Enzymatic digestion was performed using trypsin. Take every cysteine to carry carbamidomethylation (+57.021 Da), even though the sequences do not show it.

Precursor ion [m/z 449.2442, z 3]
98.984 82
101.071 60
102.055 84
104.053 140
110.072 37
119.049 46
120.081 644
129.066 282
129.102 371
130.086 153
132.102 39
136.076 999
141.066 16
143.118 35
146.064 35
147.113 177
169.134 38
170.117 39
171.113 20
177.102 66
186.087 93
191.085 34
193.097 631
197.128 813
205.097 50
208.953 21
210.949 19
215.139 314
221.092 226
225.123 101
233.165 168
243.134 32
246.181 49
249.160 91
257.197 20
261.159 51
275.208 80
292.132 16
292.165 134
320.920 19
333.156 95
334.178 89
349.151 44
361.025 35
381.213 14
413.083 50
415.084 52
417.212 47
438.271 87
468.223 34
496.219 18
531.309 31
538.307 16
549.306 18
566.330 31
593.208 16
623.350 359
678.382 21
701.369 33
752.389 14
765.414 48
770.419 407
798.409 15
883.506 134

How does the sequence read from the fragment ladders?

The neutral mass is 1344.711 Da for the 3+ precursor at m/z 449.2442.

y series, read from the C-terminus, beginning at water plus a proton (19.018):
y1 147.113: +128.095 = K
y2 275.208: +128.095 = K
y3 438.271: +163.063 = Y
y4 566.330: +128.059 = Q
y5 623.350: +57.020 = G
y6 770.419: +147.069 = F
y7 883.506: +113.087 = L/I
What remains between the final y ion and the whole peptide (MH+)? 462.21 = a stretch that the mass alone does not identify

Sequence with mass gaps: <gap 462.21>LFGQYKK. Any L could be I.

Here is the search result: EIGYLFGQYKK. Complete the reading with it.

EIGY weighs 462.211, for the gap of 462.21.
The whole peptide comes to 1344.708 Da, against 1344.711 measured.

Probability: 0.99
Ions assigned:
* 136.076 = immonium Y
* 120.081 = immonium F
* 193.097 = int. GY-CO
* 770.419 = y6
* 129.102 = y1-H2O
* 623.350 = y5
* 215.139 = a2
* 221.092 = int. GY
* 147.113 = y1
* 233.165 = int. LF-CO
* 130.086 = y1-NH3
* 883.506 = y7
* 292.165 = int. YK
* 225.123 = b2-H2O
* 333.156 = int. FGQ
* 186.087 = int. GQ
* 334.178 = int. IGY
* 438.271 = y3
* 102.055 = a1
* 275.208 = y2
* 177.102 = int. FG-CO
* 101.071 = immonium Q
* 261.159 = int. LF
* 205.097 = int. FG
* 349.151 = int. GQY
* 143.118 = int. IG-CO
* 243.134 = b2
* 566.330 = y4
* 171.113 = int. IG
* 257.197 = y2-H2O
* 496.219 = int. FGQY
* 549.306 = y4-NH3